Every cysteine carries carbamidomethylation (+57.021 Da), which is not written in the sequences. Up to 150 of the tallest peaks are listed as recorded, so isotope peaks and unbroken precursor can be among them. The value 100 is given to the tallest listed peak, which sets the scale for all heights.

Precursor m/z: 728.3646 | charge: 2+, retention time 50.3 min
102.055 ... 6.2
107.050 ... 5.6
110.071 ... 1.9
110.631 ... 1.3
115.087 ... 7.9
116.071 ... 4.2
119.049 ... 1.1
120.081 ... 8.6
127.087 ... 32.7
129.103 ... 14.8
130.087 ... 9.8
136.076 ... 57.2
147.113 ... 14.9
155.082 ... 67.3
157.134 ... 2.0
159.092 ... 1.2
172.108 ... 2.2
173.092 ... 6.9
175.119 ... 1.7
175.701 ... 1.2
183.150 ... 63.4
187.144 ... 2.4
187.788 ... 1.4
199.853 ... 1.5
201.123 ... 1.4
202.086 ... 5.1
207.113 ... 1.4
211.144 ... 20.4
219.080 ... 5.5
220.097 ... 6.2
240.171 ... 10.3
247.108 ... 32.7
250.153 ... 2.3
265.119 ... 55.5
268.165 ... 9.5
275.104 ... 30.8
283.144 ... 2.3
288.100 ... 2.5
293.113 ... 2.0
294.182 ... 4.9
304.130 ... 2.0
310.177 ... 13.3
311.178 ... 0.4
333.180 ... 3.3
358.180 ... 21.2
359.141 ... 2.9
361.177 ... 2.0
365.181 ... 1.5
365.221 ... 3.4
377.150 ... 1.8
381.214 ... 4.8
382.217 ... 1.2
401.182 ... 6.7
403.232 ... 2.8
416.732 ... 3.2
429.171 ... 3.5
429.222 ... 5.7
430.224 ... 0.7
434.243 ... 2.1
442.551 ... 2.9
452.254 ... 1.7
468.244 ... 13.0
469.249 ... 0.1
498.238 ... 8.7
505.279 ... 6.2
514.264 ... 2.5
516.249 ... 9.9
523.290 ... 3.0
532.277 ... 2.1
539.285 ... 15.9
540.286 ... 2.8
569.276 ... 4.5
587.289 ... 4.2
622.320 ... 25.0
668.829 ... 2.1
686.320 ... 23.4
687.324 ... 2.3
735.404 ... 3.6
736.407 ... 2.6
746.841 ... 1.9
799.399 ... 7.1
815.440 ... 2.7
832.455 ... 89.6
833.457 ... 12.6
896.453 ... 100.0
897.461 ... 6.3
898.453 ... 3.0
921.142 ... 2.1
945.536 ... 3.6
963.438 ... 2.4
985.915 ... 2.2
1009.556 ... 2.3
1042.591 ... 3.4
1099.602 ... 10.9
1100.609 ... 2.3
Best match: EYGPLPIM[Oxidation]ASAYK
Posterior probability: 99%
Modified residues: oxidation on M8 | Mass error: +2.1 ppm | Intensity explained: 59% | Protein: Sugar ABC transporter substrate-binding protein (FUT82_05780, A0AAE6M7A2) | Protein positions: 344-356 | Neutral mass: 1454.715 Da | Order not shown by the fragments: E1-Y2, G3-P4
Peak annotations:
* 102.055 = a1
* 129.103 = y1-H2O
* 130.087 = y1-NH3
* 136.076 = imm Y
* 147.113 = y1
* 265.119 = a2
* 268.165 = int GPL
* 275.104 = b2-H2O
* 293.113 = b2
* 310.177 = y2
* 311.178 = y2+i
* 358.180 = int PIM[Oxidation]
* 365.221 = int GPLP
* 377.150 = int M[Oxidation]ASA
* 381.214 = y3
* 382.217 = y3+i
* 429.171 = b4-H2O
* 468.244 = y4
* 469.249 = y4+i
* 505.279 = y9(2+)
* 516.249 = int PIM[Oxidation]AS
* 539.285 = y5
* 540.286 = y5+i
* 587.289 = int PIM[Oxidation]ASA
* 622.320 = y6-CH4SO
* 686.320 = y6
* 687.324 = y6+i
* 735.404 = y7-CH4SO
* 736.407 = y7-CH4SO+i
* 799.399 = y7
* 832.455 = y8-CH4SO
* 833.457 = y8-CH4SO+i
* 896.453 = y8
* 897.461 = y8+i
* 1009.556 = y9
* 1042.591 = y10-CH4SO

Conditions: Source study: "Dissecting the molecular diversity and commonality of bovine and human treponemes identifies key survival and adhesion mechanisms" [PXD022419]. The sample: material: cell pellet. Enzymatic digestion was performed using trypsin. MS instrument: Q Exactive.